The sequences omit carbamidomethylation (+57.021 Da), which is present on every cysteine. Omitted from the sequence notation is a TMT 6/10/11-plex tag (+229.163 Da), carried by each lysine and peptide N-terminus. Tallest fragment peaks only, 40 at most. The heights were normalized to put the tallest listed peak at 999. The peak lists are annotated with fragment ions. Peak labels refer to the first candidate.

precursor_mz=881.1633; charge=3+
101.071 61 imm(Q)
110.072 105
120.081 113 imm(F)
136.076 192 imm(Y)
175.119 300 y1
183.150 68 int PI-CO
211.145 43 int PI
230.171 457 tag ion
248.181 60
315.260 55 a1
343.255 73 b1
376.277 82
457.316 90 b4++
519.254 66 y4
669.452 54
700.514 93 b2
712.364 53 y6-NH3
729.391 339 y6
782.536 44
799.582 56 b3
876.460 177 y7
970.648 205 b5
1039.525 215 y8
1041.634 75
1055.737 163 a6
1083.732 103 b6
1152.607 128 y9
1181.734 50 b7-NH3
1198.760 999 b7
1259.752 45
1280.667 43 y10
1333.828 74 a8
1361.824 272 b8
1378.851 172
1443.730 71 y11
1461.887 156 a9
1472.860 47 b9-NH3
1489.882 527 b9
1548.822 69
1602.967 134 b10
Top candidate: IKVNGIDYQLYFPITQDR
Confidence in the match: high
Modifications: only the fixed ones | Chemical formula: C117[13C]8H195N27[15N]2O33 | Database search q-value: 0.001 | Protein match: Small ribosomal subunit protein uS9m (MRPS9, P82933) | Order taken from the database: P13-I14, T15-D17

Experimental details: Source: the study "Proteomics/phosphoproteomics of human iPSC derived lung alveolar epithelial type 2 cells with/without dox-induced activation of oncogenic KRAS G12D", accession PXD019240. The specimen is from Homo sapiens. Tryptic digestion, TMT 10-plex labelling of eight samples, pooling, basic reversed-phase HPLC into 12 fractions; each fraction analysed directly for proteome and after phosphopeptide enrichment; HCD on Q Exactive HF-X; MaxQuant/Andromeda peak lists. The sample: strain: iPSC line with NKX2-1 GFP and SFTPC tdTomato reporters; material: iPSC-derived alveolar epithelial type 2 cells; genotype: doxycycline-inducible KRAS G12D in AAVS1; extract: whole proteome; tmt mix: doxycycline vs vehicle. The digesting enzyme was trypsin. Tandem mass spectra were obtained on Q Exactive HF-X. Multiply charged fragments may be listed at their singly charged m/z, since the data were charge-deconvoluted.